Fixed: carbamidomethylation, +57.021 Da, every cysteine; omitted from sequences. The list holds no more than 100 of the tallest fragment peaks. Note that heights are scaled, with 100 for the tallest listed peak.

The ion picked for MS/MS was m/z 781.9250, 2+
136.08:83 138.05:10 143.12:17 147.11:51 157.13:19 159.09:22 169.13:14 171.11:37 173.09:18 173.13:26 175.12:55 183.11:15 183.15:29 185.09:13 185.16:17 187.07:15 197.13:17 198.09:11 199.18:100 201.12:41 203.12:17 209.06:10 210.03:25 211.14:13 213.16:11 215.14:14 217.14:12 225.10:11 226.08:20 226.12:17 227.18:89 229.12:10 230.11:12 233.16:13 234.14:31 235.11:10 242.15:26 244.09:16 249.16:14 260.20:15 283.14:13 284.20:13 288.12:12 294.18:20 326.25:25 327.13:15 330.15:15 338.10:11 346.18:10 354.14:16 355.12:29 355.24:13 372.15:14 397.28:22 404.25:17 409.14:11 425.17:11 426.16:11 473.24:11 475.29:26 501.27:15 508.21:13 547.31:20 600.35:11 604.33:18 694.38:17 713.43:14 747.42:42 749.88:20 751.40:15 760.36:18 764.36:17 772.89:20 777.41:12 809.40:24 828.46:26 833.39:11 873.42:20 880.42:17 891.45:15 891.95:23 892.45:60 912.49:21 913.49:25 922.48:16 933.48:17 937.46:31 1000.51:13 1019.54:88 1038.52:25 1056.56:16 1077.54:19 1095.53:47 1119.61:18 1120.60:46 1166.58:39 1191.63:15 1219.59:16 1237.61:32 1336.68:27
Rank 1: LIVAAGTGEFEAGISK
Assignment confidence: 99%
Not ruled out: -
PTMs: none
Molecular formula: C70H115N17O23
Monoisotopic mass: 1561.8352 Da
Precursor mass error: +0.2 ppm
Explained intensity: 31%
Cleavages seen: 12 of 15
Peptide ends: one end was not made by the enzyme
Stretches of unproven order: G8-E9, G13-I14
Fragment matches: 147.11: y1; 234.14: y2; 404.25: y4; 475.29: y5; 604.33: y6; 751.40: y7; 937.46: y9; 1038.52: y10; 1095.53: y11; 1166.58: y12; 1237.61: y13; 1336.68: y14; 227.18: b2; 326.25: b3; 397.28: b4; 1077.54: y11-H2O; 1219.59: y13-H2O; 199.18: a2; 230.11: AGT internal; 242.15: VAA internal; 284.20: IVA internal; 288.12: TGE internal; 355.24: IVAA internal

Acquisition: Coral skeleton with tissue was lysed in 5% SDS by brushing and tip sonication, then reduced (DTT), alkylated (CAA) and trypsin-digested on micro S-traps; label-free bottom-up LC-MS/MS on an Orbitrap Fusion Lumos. Recorded for this sample: organism: Dichocoenia stokesii; material: coral nubbin (tissue with skeleton). Enzyme used for proteolysis: trypsin. MS used: Orbitrap Fusion Lumos.